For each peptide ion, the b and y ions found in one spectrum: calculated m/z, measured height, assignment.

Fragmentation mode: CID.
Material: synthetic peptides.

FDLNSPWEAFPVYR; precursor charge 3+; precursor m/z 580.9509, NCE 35
[175.12,36] (y1), [219.13,13] (y3++), [263.10,35] (b2), [267.66,255] (y4++),
[338.18,40] (y2), [341.19,122] (y5++), [376.19,29] (b3), [376.71,44] (y6++),
[437.25,70] (y3), [441.23,43] (y7++), [490.23,73] (b4), [534.27,1000] (y8++),
[534.30,1000] (y4), [626.31,38] (y10++), [674.31,121] (b6), [681.37,200] (y5),
[683.33,46] (y11++), [739.88,68] (y12++), [752.41,96] (y6), [860.39,17] (b7),
[881.45,16] (y7), [989.44,10] (b8), [1060.47,62] (b9), [1067.53,4] (y8),
[1164.58,5] (y9), [1207.54,41] (b10)

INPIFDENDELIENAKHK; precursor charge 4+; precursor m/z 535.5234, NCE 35
[161.77,3] (y4+++), [206.64,30] (y3++), [228.13,283] (b2), [242.16,173] (y4++),
[242.80,165] (y6+++), [284.17,59] (y2), [299.18,19] (y5++), [318.19,42] (y8+++),
[325.19,119] (b3), [361.20,31] (y9+++), [363.70,128] (y6++), [399.55,67] (y10+++),
[412.27,69] (y3), [420.24,843] (y7++), [437.56,201] (y11+++), [438.27,825] (b4),
[476.78,1000] (y8++), [480.58,168] (y12+++), [483.30,166] (y4), [518.92,738] (y13+++),
[541.30,86] (y9++), [567.94,524] (y14+++), [585.34,507] (b5), [597.35,72] (y5),
[598.82,739] (y10++), [605.64,42] (y15+++), [655.84,846] (y11++), [664.99,53] (b17+++),
[700.37,295] (b6), [720.36,241] (y12++), [726.39,45] (y6), [777.87,321] (y13++),
[829.41,114] (b7), [839.47,18] (y7), [851.41,108] (y14++), [943.45,39] (b8),
[952.56,4] (y8), [1058.48,13] (b9), [1081.60,2] (y9), [1187.52,34] (b10),
[1196.63,3] (y10)

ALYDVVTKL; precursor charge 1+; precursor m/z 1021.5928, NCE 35
[348.19,29] (b3), [361.24,135] (y3), [460.31,239] (y4), [463.22,416] (b4),
[559.38,273] (y5), [562.29,1000] (b5), [661.36,899] (b6), [674.41,102] (y6),
[762.40,732] (b7), [837.47,363] (y7), [890.50,501] (b8), [950.56,10] (y8)

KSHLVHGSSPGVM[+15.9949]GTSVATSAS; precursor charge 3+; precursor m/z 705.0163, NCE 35
[216.13,27] (b2), [264.12,45] (y3), [283.18,15] (b5++), [351.71,31] (b6++),
[353.19,28] (b3), [365.17,58] (y4), [380.22,22] (b7++), [423.73,19] (b8++),
[436.20,59] (y5), [466.28,28] (b4), [467.25,152] (b9++), [535.27,45] (y6),
[544.29,61] (b11++), [565.35,62] (b5), [593.82,381] (b12++), [622.30,97] (y7),
[667.34,342] (b13++), [695.85,677] (b14++), [702.40,1] (b6), [723.35,16] (y8),
[746.37,187] (b15++), [759.43,31] (b7), [780.37,68] (y9), [789.89,148] (b16++),
[824.39,23] (y18++), [839.42,611] (b17++), [846.46,40] (b8), [874.94,1000] (b18++),
[880.93,35] (y19++), [925.46,920] (b19++), [927.41,122] (y10), [933.49,133] (b9),
[949.46,34] (y20++), [968.98,867] (b20++), [1004.50,358] (b21++), [1026.48,10] (y11),
[1030.54,19] (b10), [1083.50,4] (y12), [1087.56,16] (b11), [1180.55,41] (y13),
[1186.63,25] (b12), [1267.58,3] (y14), [1354.62,1] (y15), [1411.64,4] (y16)

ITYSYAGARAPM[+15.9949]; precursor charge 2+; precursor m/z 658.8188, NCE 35
[215.14,19] (b2), [263.11,453] (y2), [334.14,271] (y3), [345.17,2] (y7++),
[378.20,40] (b3), [426.71,40] (y8++), [465.23,70] (b4), [470.22,13] (y9++),
[490.24,425] (y4), [492.25,18] (b9++), [527.77,18] (b10++), [551.75,250] (y10++),
[561.28,231] (y5), [576.30,95] (b11++), [602.28,59] (y11++), [618.30,1000] (y6),
[628.30,146] (b5), [689.34,934] (y7), [699.33,175] (b6), [756.36,51] (b7),
[827.39,109] (b8), [852.40,293] (y8), [939.44,228] (y9), [983.49,470] (b9),
[1054.53,935] (b10), [1102.50,143] (y10), [1151.58,42] (b11), [1203.55,7] (y11)

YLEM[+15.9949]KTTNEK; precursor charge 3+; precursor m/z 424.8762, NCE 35
[138.58,1] (y2++), [147.11,54] (y1), [246.13,11] (y4++), [276.16,31] (y2),
[277.15,380] (b2), [296.65,31] (y5++), [341.17,19] (b5++), [360.70,35] (y6++),
[390.20,40] (y3), [406.20,88] (b3), [434.22,135] (y7++), [442.22,4] (b7++),
[491.25,90] (y4), [498.74,1000] (y8++), [499.24,1000] (b8++), [553.23,24] (b4),
[555.28,647] (y9++), [563.76,40] (b9++), [592.29,64] (y5), [681.33,38] (b5),
[720.39,37] (y6), [782.38,2] (b6), [867.42,3] (y7), [883.42,2] (b7),
[996.47,1] (y8), [997.47,1] (b8)